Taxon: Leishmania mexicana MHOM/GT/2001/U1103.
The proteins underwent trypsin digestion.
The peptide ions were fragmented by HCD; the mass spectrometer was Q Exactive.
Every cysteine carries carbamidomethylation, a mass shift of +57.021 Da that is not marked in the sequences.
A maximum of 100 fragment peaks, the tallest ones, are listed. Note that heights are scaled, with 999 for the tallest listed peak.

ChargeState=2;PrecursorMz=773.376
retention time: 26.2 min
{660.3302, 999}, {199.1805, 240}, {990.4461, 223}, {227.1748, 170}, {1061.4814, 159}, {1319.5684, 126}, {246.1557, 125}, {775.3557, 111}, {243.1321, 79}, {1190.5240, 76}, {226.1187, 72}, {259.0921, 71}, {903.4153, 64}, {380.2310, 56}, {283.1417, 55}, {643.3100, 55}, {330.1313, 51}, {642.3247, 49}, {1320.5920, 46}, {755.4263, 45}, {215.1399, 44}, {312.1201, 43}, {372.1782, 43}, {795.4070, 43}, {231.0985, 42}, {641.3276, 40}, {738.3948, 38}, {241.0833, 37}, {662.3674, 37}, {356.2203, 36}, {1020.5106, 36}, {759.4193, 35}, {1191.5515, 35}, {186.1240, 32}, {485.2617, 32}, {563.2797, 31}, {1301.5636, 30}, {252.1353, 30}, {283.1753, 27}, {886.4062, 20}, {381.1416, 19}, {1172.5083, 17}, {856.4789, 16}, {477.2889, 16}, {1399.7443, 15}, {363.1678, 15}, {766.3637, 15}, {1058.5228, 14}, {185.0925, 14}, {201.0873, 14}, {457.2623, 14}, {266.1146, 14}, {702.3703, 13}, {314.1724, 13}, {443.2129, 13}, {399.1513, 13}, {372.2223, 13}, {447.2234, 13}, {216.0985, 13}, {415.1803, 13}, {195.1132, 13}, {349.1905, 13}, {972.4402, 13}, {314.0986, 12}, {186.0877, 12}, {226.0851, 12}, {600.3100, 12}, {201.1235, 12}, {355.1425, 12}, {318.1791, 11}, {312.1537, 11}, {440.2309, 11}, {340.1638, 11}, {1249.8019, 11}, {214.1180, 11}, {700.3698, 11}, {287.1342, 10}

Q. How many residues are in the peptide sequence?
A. The peptide has 14 residues.

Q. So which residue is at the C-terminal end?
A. R = arginine.

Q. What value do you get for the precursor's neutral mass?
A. Using (m/z − 1.00728) × 2, the mass is 1544.737 Da.

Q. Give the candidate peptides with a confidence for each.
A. LLEEASQDPSTEAR
Certainty: very high, 99%

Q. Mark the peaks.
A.
y2 +AR 246.1557
y5 +STE 563.2797
y6 +P 660.3302
y7 +D 775.3557
y8 +Q 903.4153
y9 +S 990.4461
y10 +A 1061.4814
y11 +E 1190.5240
y12 +E 1319.5684
b2 +LL 227.1748
b3 +E 356.2203
b4 +E 485.2617
b8 886.4062
y6-H2O 642.3247
y9-H2O 972.4402
y11-H2O 1172.5083
y12-H2O 1301.5636
a2 199.1805
a4 457.2623
internal PS 185.0925
internal EA 201.0873
internal LE-CO 215.1399
internal SQ 216.0985
internal TE 231.0985
internal EE-H2O 241.0833
internal LE 243.1321
internal EE 259.0921
internal ASQ 287.1342
internal EEA-H2O 312.1201
internal EEA 330.1313
internal LEE 372.1782
internal PSTE 415.1803
internal LEEA 443.2129